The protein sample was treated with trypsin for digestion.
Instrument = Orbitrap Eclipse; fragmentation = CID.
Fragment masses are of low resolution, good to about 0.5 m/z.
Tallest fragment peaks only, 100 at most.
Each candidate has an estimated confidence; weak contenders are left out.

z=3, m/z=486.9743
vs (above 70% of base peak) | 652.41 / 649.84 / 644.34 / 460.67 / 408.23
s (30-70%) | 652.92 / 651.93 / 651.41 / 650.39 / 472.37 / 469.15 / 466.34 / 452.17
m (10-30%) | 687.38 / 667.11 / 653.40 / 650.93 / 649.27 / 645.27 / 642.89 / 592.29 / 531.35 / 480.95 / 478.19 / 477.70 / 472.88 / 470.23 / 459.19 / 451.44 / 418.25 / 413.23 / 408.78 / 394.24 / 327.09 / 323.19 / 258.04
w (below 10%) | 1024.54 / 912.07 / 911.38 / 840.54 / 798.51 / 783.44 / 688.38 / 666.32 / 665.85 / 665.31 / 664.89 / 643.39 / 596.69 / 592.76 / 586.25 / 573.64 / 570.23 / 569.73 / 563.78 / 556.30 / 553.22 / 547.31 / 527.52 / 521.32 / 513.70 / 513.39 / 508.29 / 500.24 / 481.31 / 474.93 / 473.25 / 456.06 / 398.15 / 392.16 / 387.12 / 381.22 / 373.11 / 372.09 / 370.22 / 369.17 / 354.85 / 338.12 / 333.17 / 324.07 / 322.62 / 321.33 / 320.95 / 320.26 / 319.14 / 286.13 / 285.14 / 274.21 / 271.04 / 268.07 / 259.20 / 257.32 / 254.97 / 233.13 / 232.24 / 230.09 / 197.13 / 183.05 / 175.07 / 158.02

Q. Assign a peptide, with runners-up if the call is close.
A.
  (+304.21)-LIAGRPLTGTR, 0.99

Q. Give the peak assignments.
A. y1 (175.07), y5²⁺ (274.21), y6²⁺ (322.62), y3 (333.17), b5²⁺ (408.23), b1 (418.25), p-H2O³⁺ (480.95), y10²⁺ (521.32), b2 (531.35), y5 (547.31), b9²⁺ (592.29), b10²⁺ (642.89), y6 (644.34), y6 13C (645.27)

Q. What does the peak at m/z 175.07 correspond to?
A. The annotation at m/z 175.07 is y1, which stands for the last residue (R), charge 1+.

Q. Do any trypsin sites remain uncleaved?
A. None were missed.

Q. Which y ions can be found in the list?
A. y1, y3, y5, y6 and y10.